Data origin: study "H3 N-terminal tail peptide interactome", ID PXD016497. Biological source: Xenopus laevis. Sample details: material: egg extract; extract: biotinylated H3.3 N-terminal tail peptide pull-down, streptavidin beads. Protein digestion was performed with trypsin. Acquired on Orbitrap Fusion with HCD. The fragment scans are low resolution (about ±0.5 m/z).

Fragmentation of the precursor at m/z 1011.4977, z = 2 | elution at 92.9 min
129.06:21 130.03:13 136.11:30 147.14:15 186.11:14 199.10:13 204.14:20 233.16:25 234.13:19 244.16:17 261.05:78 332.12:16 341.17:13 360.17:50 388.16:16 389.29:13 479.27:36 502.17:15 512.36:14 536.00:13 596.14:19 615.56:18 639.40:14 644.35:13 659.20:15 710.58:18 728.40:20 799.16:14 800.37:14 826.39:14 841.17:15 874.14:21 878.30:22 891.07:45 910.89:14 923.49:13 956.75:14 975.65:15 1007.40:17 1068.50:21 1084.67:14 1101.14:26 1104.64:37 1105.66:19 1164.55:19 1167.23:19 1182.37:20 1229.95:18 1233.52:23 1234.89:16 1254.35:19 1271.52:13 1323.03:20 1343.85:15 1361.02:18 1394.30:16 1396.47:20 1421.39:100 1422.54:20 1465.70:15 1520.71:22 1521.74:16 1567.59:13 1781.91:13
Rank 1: GAIPYVTSEYDFTVFGAGK (0.98)
PTMs: none; Chemical formula: C95H136N20O29; Mass error: +1.3 ppm; Matched intensity: 27%; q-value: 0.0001; Order not shown by the fragments: G1-A2, P4-Y5, V6-S8, Y10-D11, F12-V14, G16-A17
Fragment annotation: 129.06 (b2), 136.11 (imm(Y)), 147.14 (y1), 186.11 (y2-H2O), 204.14 (y2), 332.12 (y4), 479.27 (y5), 502.17 (b5), 826.39 (y8), 891.07 (y16++), 923.49 (y9-H2O), 1104.64 (y10), 1105.66 (y10 M+1), 1233.52 (y11), 1520.71 (y14), 1521.74 (y14 M+1)